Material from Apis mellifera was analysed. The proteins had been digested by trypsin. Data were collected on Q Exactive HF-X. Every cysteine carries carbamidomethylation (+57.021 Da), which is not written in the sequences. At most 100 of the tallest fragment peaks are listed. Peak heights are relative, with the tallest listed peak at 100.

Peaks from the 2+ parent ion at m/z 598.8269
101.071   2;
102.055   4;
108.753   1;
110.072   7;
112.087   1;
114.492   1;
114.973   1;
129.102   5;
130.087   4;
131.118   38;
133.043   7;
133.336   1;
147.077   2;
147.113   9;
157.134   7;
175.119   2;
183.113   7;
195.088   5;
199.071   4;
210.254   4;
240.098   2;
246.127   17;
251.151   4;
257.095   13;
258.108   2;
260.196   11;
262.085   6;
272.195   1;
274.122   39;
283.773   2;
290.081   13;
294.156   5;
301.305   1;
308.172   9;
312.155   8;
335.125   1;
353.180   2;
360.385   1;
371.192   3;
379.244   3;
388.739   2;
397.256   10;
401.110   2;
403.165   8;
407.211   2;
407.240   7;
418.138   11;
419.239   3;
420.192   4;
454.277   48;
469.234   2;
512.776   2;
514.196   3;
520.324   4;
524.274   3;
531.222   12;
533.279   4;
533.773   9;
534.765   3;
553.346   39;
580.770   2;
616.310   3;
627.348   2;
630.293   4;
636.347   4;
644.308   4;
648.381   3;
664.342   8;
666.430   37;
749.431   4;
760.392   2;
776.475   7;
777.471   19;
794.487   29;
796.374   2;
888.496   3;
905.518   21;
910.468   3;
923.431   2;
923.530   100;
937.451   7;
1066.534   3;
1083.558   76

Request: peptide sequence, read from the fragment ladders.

The precursor at m/z 598.8269, charge 2+, has a neutral mass of 1195.639 Da.

Reading the y ions from the C-terminus, with water plus a proton (19.018) as the start:
y1 147.113: +128.095 = K
y2 260.196: +113.083 = L/I
y3 397.256: +137.060 = H
y4 454.277: +57.021 = G
y5 553.346: +99.069 = V
y6 666.430: +113.084 = L/I
y7 794.487: +128.057 = Q
y8 923.530: +129.043 = E
y9 1083.558: +160.028 = C(+57.02)
From the final y ion to the whole peptide (MH+): 113.09 = L/I

The b ladder begins at 1.007 (a proton) and is read from the N-terminus:
b2 274.122: +273.115 = possibly C(+57.02) + L/I, or S + W (order not shown)
b3 403.165: +129.043 = E
b4 531.222: +128.057 = Q
b5 644.308: +113.086 = L/I
b? 937.451: +293.143 = possibly H + R (order not shown)
What remains between the final b ion and the whole peptide (MH+, less water)? 241.18 = possibly K + L/I (order not shown)

The spectrum matches LCEQLVGHLK, whose calculated mass is 1195.638 Da. The steps do not tell L from I, so the letters chosen there are not shown by the ladders.

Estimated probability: 99%
Labelled peaks:
mz,ion
147.113,y1
260.196,y2
397.256,y3
454.277,y4
553.346,y5
666.430,y6
794.487,y7
923.530,y8
1083.558,y9
274.122,b2
403.165,b3
531.222,b4
644.308,b5
937.451,b8
469.234,b8++
129.102,y1-H2O
130.087,y1-NH3
379.244,y3-H2O
905.518,y8-H2O
1066.534,y9-NH3
533.279,y9-H2O++
533.773,y9-NH3++
514.196,b4-NH3
246.127,a2
616.310,a5
195.088,int(GH)
240.098,int(EQ-H2O)
251.151,int(HL)
258.108,int(EQ)
262.085,int(CE-CO)
290.081,int(CE)
294.156,int(VGH)
308.172,int(GHL)
353.180,int(EQL-H2O)
371.192,int(EQL)
407.240,int(LVGH)
418.138,int(CEQ)
101.071,Imm-Q
102.055,Imm-E
110.072,Imm-H
133.043,Imm-C(cam)